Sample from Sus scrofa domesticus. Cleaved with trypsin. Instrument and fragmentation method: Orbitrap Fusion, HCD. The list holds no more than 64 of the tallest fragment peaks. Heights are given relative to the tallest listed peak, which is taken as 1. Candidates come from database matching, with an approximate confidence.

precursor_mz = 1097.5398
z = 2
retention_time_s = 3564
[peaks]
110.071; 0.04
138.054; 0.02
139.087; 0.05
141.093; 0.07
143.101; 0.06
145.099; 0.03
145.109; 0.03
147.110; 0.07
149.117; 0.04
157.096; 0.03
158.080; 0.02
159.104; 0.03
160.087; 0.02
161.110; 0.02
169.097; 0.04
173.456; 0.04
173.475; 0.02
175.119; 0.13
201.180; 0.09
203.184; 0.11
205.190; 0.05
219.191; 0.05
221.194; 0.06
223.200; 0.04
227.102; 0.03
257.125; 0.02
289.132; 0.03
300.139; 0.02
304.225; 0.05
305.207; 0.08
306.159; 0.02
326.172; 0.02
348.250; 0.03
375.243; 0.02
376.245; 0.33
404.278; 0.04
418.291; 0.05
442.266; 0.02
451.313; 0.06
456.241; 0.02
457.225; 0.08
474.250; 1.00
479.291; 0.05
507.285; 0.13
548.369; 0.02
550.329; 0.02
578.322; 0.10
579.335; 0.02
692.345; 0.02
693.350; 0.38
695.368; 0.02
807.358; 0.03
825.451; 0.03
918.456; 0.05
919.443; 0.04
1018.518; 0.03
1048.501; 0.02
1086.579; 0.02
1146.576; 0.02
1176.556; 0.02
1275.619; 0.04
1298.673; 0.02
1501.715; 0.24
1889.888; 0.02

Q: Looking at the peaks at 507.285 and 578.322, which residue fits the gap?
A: For a gap of 71.037, the match is alanine (A), with residue mass 71.037.

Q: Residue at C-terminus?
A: Arginine [R].

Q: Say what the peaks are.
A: 175.12 = y1 | 306.16 = y2 | 474.25 = y4 | 807.36 = y7 | 1048.50 = y9 | 1176.56 = y10 | 1275.62 = y11 | 1501.72 = y13 | 376.25 = b1 | 507.29 = b2 | 578.32 = b3 | 693.35 = b4 | 919.44 = b6 | 1018.52 = b7 | 1146.58 = b8 | 289.13 = y2-NH3 | 456.24 = y4-H2O | 457.23 = y4-NH3 | 348.25 = a1 | 479.29 = a2 | 550.33 = a3 | 169.10 = int PA | 227.10 = int PE | 257.13 = int QQ | 300.14 = int PAM | 326.17 = int PEV | 695.37 = int PEVQQI

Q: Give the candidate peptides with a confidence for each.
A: (+304.21)-AMADPEVQQIMSDPAMR
Match confidence: 90%